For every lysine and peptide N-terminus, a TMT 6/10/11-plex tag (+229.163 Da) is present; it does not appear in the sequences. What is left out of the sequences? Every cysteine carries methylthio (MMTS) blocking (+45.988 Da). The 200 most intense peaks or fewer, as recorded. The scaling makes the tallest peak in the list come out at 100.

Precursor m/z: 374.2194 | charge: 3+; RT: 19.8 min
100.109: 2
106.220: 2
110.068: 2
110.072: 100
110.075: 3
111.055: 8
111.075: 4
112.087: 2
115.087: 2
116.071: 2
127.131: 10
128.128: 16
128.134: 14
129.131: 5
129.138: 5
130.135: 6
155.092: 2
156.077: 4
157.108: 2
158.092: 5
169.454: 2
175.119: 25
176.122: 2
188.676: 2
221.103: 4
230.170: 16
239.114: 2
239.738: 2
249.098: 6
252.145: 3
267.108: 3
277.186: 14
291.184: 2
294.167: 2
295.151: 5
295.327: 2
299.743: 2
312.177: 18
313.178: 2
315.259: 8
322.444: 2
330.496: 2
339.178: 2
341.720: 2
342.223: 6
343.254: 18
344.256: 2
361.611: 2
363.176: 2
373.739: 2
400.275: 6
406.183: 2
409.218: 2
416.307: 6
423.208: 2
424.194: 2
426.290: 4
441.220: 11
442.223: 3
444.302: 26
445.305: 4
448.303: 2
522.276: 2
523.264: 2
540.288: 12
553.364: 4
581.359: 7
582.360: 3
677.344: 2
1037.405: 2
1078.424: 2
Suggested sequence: LTHVEHR, 99%
PTMs: only the fixed ones | Elemental formula: C46[13C]4H82N15[15N]O13 | Monoisotopic mass: 1119.6352 Da | Precursor mass error: +1.1 ppm | Backbone bonds with an ion: 6 of 6 | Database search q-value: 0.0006 | From protein: Serpin family F member 1 (SERPINF1, G1SCK5) | Taxon: Oryctolagus cuniculus | Residues whose order the peaks leave open: none
Marked peaks: H immonium at 110.072 | H immonium M+1 at 111.075 | R-NH3 immonium at 112.087 | reporter at 127.131 | reporter at 128.128 | reporter at 128.134 | reporter at 129.131 | reporter at 129.138 | reporter at 130.135 | y1-H2O at 157.108 | y1-NH3 at 158.092 | y1 at 175.119 | y1 M+1 at 176.122 | int. TH-H2O at 221.103 | whole tag at 230.170 | int. TH at 239.114 | int. EH-H2O at 249.098 | int. EH at 267.108 | b3^2 at 291.184 | y2-H2O at 294.167 | y2-NH3 at 295.151 | y2 at 312.177 | y2 M+1 at 313.178 | a1 at 315.259 | y5^2 at 339.178 | b1 at 343.254 | b1 M+1 at 344.256 | a2 at 416.307 | y3-H2O at 423.208 | y3-NH3 at 424.194 | b2-H2O at 426.290 | y3 at 441.220 | y3 M+1 at 442.223 | b2 at 444.302 | b2 M+1 at 445.305 | y4-H2O at 522.276 | y4-NH3 at 523.264 | y4 at 540.288 | a3 at 553.364 | b3 at 581.359 | b3 M+1 at 582.360 | y5 at 677.344

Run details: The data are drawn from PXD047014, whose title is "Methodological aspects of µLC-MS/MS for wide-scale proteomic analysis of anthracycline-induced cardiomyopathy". The sample originates from Oryctolagus cuniculus. Sample conditions: strain: New Zealand White; material: left ventricular myocardium; tmt channels: daunorubicin-treated and saline control, 3 animals each. Digest: trypsin. The instrument in this experiment was Q Exactive; ions were fragmented by HCD.